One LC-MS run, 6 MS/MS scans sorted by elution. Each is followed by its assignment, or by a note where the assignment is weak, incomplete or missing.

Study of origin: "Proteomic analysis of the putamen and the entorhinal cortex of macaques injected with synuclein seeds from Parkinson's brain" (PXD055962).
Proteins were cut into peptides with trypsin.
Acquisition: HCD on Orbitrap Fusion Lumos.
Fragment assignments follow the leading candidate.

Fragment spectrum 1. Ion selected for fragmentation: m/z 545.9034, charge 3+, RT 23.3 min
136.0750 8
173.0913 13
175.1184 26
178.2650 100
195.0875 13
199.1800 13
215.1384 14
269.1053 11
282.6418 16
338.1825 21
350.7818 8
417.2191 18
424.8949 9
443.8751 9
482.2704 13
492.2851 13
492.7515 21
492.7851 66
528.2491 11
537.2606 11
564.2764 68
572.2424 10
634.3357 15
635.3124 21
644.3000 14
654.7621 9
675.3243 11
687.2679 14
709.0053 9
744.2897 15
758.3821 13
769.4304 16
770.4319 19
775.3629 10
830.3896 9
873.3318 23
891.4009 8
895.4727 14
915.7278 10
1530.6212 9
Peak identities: 175.1184 y1 +R | 338.1825 y2 +Y | 564.2764 y4 +PE | 282.6418 y4^2 | 635.3124 y5 +A | 572.2424 b5 | 687.2679 b6 +D | 744.2897 b7 +G | 873.3318 b8 +E | 136.0750 immonium Y
Top candidate: N(+0.98)GRDQDGEQAPEYR (0.95)

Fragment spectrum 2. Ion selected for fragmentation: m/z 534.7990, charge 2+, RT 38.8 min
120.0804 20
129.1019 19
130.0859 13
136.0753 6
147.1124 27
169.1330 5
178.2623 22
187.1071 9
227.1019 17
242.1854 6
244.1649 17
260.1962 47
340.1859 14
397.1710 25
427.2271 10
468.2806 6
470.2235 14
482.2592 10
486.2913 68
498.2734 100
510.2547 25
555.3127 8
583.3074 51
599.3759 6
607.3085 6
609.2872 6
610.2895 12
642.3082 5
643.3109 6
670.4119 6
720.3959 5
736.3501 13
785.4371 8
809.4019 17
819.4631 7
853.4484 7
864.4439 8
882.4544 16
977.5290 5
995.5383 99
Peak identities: 147.1124 y1 +K | 260.1962 y2 +L | 486.2913 y4 +PE | 468.2806 b5 | 583.3074 b6 +D | 809.4019 b8 +PE | 129.1019 y1-H2O | 130.0859 y1-NH3 | 242.1854 y2-H2O | 555.3127 a6 | 340.1859 int. PEL
Top candidate: AVSLPDPELK (0.45)

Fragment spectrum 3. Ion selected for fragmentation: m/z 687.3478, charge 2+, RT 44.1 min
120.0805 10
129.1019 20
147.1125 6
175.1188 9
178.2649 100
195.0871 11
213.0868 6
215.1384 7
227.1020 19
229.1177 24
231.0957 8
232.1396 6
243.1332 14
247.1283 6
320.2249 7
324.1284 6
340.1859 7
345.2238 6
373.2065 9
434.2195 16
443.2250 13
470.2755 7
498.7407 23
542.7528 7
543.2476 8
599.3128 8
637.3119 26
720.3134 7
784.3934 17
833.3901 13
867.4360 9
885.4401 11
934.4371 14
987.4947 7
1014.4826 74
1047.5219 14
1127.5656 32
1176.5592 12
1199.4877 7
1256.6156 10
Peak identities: 175.1188 y1 +R | 232.1396 y2 +G | 345.2238 y3 +L | 833.3901 y7 | 934.4371 y8 +T | 1047.5219 y9 +L | 1176.5592 y10 +E | 637.3119 y11^2 +P
Top candidate: VPELTAC(+57.02)QELGR selected as M+1 (0.99)

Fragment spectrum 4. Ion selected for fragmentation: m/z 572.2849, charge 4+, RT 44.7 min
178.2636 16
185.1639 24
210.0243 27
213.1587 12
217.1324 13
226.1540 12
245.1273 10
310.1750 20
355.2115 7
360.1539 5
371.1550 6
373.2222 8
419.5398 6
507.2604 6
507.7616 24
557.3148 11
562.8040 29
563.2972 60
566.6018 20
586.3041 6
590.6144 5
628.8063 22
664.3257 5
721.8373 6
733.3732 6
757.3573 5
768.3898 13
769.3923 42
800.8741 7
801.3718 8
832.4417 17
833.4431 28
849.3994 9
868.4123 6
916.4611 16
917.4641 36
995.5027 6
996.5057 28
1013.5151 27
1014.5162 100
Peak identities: none
Top candidate: no peptide assigned

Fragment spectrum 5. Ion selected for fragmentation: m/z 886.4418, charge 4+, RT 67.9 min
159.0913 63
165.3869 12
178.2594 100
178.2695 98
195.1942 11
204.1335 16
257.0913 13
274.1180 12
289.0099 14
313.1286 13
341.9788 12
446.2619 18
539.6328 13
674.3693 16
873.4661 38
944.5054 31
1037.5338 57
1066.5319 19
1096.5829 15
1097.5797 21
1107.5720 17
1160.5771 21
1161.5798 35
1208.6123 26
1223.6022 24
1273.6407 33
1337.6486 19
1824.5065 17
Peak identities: 204.1335 y2 +GK | 446.2619 y4 +EL | 674.3693 y6 +LD | 873.4661 y9 +GAA | 944.5054 y10 +A | 1107.5720 y11 +Y | 1208.6123 y12 +T | 1037.5338 y19^2 | 1223.6022 y22^2 +DEQ | 1337.6486 y24^2 +EV | 274.1180 b2 +WS | 313.1286 b3-H2O | 159.0913 immonium W
Top candidate: WSGPLSLQEVDEQPQHPLH(+57.02)VTYAGAALDELGK (0.20); or WSGPLSLQEVDEQPQH(+57.02)PLHVTYAGAALDELGK (0.20)

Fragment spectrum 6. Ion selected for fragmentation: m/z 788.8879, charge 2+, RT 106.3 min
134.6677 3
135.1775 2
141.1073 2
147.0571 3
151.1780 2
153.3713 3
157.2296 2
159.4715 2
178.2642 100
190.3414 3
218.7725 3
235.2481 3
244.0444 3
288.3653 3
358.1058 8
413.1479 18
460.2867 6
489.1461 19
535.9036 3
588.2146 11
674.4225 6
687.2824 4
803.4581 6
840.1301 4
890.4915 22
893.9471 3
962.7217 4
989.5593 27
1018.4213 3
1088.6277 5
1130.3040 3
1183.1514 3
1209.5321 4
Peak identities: 460.2867 y4 | 674.4225 y6 +LT | 803.4581 y7 +E | 890.4915 y8 +S | 989.5593 y9 +V | 1088.6277 y10 +V | 358.1058 b3 +C(+39.99)VD | 489.1461 b4 +M | 588.2146 b5 +V | 687.2824 b6 +V
Top candidate: C(+39.99)VDMVVSELTATIR (0.70)